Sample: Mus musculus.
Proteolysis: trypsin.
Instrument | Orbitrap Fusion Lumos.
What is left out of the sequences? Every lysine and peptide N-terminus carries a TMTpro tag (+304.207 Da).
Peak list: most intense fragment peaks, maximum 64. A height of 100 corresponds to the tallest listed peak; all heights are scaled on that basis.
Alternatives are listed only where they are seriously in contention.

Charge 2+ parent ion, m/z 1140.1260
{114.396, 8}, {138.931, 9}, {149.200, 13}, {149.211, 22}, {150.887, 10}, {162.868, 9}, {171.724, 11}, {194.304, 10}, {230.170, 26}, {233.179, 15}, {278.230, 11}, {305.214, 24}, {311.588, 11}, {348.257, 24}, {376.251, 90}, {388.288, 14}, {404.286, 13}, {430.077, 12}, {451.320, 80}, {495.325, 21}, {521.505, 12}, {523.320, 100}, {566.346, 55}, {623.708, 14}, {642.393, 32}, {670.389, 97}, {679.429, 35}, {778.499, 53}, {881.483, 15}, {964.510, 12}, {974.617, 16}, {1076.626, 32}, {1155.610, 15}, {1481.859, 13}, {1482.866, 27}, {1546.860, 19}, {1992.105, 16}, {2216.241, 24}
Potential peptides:
  AFFPNM[Oxidation]VNM[Oxidation]IVLDK | very high, 99%
PTMs: oxidation on M6 and oxidation on M9
Chemical formula: C92[13C]14H169N19[15N]4O27S2
Error: +1.0 ppm
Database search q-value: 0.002
Identified fragments: intact tag = 305.214; a1 = 348.257; b1 = 376.251; y1 = 451.320; a2 = 495.325; b2 = 523.320; y2 = 566.346; a3 = 642.393; b3 = 670.389; y3 = 679.429; y4 = 778.499; b5 = 881.483; y6-CH4SO = 974.617